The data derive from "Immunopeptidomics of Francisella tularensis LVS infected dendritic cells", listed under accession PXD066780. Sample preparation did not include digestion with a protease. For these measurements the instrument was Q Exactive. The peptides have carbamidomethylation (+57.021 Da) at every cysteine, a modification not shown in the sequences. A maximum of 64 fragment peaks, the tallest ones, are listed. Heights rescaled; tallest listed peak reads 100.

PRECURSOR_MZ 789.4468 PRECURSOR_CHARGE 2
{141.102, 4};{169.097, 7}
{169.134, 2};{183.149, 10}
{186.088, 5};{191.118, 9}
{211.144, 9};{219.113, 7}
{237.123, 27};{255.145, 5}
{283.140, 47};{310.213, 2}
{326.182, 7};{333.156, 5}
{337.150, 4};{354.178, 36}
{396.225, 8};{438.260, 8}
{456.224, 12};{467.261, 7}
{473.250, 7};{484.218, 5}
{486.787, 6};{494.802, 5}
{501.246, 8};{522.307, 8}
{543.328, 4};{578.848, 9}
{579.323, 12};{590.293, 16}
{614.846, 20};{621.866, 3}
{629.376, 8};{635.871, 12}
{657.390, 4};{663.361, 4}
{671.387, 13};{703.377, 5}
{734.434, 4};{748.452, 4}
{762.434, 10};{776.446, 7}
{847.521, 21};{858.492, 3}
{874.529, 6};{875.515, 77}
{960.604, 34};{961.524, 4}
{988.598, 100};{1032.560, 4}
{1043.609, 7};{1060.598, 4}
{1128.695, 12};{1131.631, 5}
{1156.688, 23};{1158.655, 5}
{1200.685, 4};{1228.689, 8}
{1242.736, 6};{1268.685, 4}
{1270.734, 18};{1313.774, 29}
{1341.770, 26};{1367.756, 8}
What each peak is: {"141.102": "internal-PA-CO", "169.097": "internal-PA", "183.149": "a2", "186.088": "internal-AN", "211.144": "b2", "219.113": "y2-H2O", "237.123": "y2", "283.140": "internal-PAN", "310.213": "b3", "333.156": "internal-NAF", "354.178": "internal-PANA", "396.225": "internal-LPAN", "438.260": "b7²⁺", "494.802": "b8²⁺", "501.246": "internal-PANAF", "543.328": "b9²⁺", "578.848": "b10²⁺", "590.293": "y6", "629.376": "b5", "635.871": "b11²⁺", "663.361": "internal-PVYRF", "671.387": "b12²⁺", "703.377": "y7", "748.452": "a6", "762.434": "internal-PVYRFV", "776.446": "b6", "847.521": "a7", "858.492": "b7-NH3", "875.515": "b7", "960.604": "a8", "988.598": "b8", "1128.695": "a10", "1156.688": "b10", "1242.736": "a11", "1268.685": "y11", "1270.734": "b11", "1313.774": "a12", "1341.770": "b12", "1367.756": "y12"}
Possible peptides: {"IPVYRFVLPANAFA": 0.99}
Mods: none | Error: +1.6 ppm | Cleavages seen: 10 of 13